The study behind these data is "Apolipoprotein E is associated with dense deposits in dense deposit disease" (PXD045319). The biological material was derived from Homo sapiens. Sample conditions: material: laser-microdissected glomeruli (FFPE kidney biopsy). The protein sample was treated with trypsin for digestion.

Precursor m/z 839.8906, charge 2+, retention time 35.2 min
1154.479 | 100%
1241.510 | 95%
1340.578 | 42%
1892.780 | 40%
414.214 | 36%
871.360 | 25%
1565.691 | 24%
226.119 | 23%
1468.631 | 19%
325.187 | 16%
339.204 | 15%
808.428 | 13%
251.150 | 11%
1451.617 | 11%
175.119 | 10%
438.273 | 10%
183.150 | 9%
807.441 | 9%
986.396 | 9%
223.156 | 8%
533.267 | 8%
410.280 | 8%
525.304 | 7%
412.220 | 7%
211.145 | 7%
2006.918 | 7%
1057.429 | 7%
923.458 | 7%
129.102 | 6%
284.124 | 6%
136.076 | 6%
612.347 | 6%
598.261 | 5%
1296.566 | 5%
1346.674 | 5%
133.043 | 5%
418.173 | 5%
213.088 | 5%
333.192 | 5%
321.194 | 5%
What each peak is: nothing assigned
Suggested sequence: not identified
Observed mass: 1677.767 Da